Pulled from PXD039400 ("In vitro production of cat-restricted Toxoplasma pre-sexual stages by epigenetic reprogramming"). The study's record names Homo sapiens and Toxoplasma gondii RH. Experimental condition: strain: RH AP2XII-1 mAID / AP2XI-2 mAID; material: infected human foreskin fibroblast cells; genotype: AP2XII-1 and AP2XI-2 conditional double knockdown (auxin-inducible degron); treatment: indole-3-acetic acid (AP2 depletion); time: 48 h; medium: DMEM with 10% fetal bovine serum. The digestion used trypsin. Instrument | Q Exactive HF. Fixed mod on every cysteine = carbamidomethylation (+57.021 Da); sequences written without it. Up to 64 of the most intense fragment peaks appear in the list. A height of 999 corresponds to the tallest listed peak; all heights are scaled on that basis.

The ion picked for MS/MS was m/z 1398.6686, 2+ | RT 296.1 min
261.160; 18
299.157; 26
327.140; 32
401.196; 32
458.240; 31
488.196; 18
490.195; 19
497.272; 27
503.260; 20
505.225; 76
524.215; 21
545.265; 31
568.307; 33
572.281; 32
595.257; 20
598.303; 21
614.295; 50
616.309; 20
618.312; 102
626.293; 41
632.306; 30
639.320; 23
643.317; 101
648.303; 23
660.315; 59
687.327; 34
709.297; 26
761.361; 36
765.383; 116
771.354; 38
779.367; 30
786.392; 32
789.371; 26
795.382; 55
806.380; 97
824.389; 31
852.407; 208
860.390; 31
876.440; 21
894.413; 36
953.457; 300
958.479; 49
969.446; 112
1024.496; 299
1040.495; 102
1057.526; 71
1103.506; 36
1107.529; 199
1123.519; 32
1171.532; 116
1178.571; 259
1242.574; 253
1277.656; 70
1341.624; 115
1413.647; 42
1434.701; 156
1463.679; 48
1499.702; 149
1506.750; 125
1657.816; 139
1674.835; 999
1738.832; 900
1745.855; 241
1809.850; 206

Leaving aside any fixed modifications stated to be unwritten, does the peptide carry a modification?
Yep: oxidation on M18.

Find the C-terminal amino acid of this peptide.
The residue is lysine (K).

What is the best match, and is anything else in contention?
FLGQGSAYYAPAASAVAM(+15.99)ATSFLNDEK
P(correct): 99%
Runners-up: none

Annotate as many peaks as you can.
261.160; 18 b2
299.157; 26 ?
327.140; 32 ?
401.196; 32 ?
458.240; 31 ?
488.196; 18 y4-NH3
490.195; 19 ?
497.272; 27 internal PAASAV
503.260; 20 b5
505.225; 76 y4
524.215; 21 ?
545.265; 31 ?
568.307; 33 ?
572.281; 32 b6-H2O
595.257; 20 ?
598.303; 21 ?
614.295; 50 ?
616.309; 20 ?
618.312; 102 y5
626.293; 41 ?
632.306; 30 ?
639.320; 23 ?
643.317; 101 b7-H2O
648.303; 23 ?
660.315; 59 ?
687.327; 34 ?
709.297; 26 ?
761.361; 36 ?
765.383; 116 y6
771.354; 38 ?
779.367; 30 ?
786.392; 32 ?
789.371; 26 ?
795.382; 55 ?
806.380; 97 b8-H2O
824.389; 31 b8
852.407; 208 y7
860.390; 31 ?
876.440; 21 ?
894.413; 36 ?
953.457; 300 y8
958.479; 49 ?
969.446; 112 b9-H2O
1024.496; 299 y9
1040.495; 102 b10-H2O
1057.526; 71 ?
1103.506; 36 ?
1107.529; 199 y10-CH4SO
1123.519; 32 ?
1171.532; 116 y10
1178.571; 259 y11-CH4SO
1242.574; 253 y11
1277.656; 70 ?
1341.624; 115 y12
1413.647; 42 ?
1434.701; 156 ?
1463.679; 48 ?
1499.702; 149 y14
1506.750; 125 y15-CH4SO
1657.816; 139 ?
1674.835; 999 y17-CH4SO
1738.832; 900 y17
1745.855; 241 ?
1809.850; 206 y18

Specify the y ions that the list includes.
y4, y5, y6, y7, y8, y9, y10, y11, y12, y14, y17 and y18.